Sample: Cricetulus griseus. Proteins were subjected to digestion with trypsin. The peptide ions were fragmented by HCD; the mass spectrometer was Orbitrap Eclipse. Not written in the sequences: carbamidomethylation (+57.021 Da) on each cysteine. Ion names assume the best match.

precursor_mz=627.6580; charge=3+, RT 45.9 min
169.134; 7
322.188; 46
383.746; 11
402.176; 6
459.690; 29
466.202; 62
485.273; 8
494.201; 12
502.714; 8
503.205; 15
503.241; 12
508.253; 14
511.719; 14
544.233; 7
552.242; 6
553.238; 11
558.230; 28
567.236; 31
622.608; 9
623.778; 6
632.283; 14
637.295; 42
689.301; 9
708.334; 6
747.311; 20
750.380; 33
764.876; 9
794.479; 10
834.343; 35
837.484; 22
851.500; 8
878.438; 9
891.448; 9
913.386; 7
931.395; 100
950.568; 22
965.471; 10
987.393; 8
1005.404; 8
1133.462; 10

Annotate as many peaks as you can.
466.202 y8²⁺, 485.273 int IKDQ, 503.241 y4, 632.283 y5, 708.334 y12²⁺, 747.311 y6, 764.876 y13²⁺, 834.343 y7, 837.484 b8, 891.448 y16²⁺, 913.386 y8-H2O, 931.395 y8, 950.568 b9

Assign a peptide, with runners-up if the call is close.
VGPVIKDQLPSDEACPR
Confidence: confident, 99%

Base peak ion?
The peak at m/z 931.395 is the ion y8, which here means the last 8 residues (PSDEACPR), charge 1+.